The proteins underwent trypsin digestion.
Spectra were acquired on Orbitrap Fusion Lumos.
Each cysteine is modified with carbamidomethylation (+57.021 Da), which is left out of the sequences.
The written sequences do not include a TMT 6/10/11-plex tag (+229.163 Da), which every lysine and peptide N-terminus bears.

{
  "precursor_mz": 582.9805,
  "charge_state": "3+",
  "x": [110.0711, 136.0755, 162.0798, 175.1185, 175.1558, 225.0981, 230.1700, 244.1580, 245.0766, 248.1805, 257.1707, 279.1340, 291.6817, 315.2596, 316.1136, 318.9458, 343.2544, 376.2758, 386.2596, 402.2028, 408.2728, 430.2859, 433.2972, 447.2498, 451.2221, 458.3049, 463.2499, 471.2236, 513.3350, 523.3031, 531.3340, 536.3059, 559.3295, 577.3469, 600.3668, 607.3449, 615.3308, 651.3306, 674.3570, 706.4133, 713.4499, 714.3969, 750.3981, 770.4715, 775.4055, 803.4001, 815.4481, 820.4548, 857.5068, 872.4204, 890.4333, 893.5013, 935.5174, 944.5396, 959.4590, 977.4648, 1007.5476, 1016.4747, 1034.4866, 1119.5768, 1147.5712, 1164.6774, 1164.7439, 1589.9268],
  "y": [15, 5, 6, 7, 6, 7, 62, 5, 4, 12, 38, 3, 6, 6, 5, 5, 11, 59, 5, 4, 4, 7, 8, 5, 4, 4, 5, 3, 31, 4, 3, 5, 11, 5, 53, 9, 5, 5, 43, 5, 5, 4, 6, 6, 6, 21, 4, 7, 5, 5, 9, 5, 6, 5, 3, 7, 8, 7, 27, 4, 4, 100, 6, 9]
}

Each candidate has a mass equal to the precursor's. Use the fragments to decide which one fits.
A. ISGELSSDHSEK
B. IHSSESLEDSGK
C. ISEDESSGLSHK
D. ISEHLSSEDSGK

(C)

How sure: confident
Annotated peaks: 230.1700 [tag ion], 376.2758 [y(1)], 600.3668 [y(3)], 674.3570 [b(4)], 257.1707 [y(2) 2+], 513.3350 [y(2)], 1034.4866 [b(8)], 803.4001 [b(5)], 110.0711 [imm H], 559.3295 [b(3)], 343.2544 [b(1)], 890.4333 [b(6)], 977.4648 [b(7)], 225.0981 [int(SH)], 430.2859 [b(2)], 1016.4747 [b(8)-H2O], 315.2596 [a(1)], 291.6817 [y(3)-H2O 2+], 775.4055 [a(5)], 770.4715 [y(5)], 872.4204 [b(6)-H2O], 857.5068 [y(6)], 713.4499 [y(4)], 944.5396 [y(7)], 1119.5768 [a(9)], 1147.5712 [b(9)], 245.0766 [int(ED)], 531.3340 [a(3)], 959.4590 [b(7)-H2O]